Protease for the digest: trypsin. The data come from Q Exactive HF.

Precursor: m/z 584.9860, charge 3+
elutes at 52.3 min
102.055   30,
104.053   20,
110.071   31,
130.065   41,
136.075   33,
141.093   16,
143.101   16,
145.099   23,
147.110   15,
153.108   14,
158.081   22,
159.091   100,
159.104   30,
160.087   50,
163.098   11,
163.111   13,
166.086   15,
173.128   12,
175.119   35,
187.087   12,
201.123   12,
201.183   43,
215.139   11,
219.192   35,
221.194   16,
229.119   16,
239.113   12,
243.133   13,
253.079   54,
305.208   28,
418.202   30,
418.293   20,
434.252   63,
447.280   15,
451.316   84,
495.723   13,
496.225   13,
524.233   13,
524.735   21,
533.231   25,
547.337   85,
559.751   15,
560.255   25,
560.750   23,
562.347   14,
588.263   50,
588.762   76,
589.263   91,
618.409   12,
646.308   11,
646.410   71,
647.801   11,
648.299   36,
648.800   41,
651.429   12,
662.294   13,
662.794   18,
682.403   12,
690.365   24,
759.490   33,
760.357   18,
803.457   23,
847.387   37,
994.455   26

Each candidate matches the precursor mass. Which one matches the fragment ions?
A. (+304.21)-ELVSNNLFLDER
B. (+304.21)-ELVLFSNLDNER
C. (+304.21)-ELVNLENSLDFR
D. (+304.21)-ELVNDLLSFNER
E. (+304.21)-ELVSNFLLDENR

Answer: B
b and y ions matched to peaks: 4 for A, 11 for B, 4 for C, 5 for D and 7 for E.

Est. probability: 99%
Ion assignments: imm(E) 102.055; y(1) 175.119; y(3) 418.202; b(1) 434.252; y(4) 533.231; b(2) 547.337; a(3) 618.409; y(5) 646.308; b(3) 646.410; b(4) 759.490; y(6) 760.357; y(7) 847.387; y(8) 994.455